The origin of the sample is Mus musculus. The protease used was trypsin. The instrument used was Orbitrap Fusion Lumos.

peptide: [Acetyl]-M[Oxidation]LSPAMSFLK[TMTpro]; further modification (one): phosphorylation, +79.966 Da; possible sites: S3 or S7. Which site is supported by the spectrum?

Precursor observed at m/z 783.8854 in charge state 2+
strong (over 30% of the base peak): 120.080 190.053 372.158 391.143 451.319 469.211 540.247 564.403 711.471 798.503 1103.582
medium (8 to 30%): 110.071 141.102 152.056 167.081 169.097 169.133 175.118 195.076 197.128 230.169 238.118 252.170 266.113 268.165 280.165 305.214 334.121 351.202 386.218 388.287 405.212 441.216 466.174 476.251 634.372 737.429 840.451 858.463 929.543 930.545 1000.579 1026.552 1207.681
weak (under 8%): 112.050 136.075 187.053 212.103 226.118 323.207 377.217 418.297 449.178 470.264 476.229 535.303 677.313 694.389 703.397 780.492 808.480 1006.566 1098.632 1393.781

The site is S3, and the peptide is written [Acetyl]-M[Oxidation]LS[Phospho]PAMSFLK[TMTpro]. The evidence from y4 at 798.503, y5 at 929.543 and y6 at 1000.579 fits S3 and not S7.

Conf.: 0.99
Annotated peaks:
  120.080 imm F
  141.102 int(PA-28)
  169.097 int(PA)
  190.053 b1
  305.214 cleaved tag
  372.158 b3-98
  449.178 int(LS[Phospho]PA)
  451.319 y1
  469.211 b4-98
  540.247 b5-98
  564.403 y2
  711.471 y3
  780.492 y4-18
  798.503 y4
  929.543 y5
  1000.579 y6